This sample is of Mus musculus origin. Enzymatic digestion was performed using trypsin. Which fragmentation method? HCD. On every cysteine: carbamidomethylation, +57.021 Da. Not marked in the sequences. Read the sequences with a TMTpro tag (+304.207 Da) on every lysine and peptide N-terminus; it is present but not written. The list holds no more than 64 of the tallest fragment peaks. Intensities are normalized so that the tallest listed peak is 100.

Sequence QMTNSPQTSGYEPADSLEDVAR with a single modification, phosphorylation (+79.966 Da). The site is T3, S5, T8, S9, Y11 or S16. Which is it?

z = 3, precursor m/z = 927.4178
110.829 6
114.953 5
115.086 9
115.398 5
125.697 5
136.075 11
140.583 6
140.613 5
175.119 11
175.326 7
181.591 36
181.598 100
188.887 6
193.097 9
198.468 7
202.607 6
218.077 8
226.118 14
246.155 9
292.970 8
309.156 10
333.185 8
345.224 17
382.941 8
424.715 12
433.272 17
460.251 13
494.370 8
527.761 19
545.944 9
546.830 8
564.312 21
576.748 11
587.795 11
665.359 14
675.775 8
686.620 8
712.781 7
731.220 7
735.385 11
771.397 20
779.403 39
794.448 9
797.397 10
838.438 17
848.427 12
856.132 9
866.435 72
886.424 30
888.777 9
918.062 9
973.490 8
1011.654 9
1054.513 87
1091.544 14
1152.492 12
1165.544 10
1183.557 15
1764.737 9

So it is S16: QMTNSPQTSGYEPADS(+79.97)LEDVAR. The assignment to S16 agrees with y10++ at 576.748 and y10+ at 1152.492, while the assignment to Y11 does not. When tested against y10++ at 576.748 and y10+ at 1152.492, the placement at S16 holds and the placement at S9 does not. The modification must be on S16, not on T8, to fit y10++ at 576.748 and y10+ at 1152.492.

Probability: 0.99
Fragment ions: {"175.12": "y1+", "246.16": "y2+", "345.22": "y3+", "460.25": "y4+", "1152.49": "y10+", "576.75": "y10++", "433.27": "b1+", "564.31": "b2+", "665.36": "b3+", "779.40": "b4+", "866.44": "b5+", "1091.54": "b7+", "771.40": "y7-H3PO4+", "886.42": "y8-H3PO4+", "1054.51": "y10-H3PO4+", "527.76": "y10-H3PO4++", "1183.56": "y11-H3PO4+", "848.43": "b5-H2O+", "838.44": "a5+", "226.12": "internal PQ", "136.08": "imm(Y)"}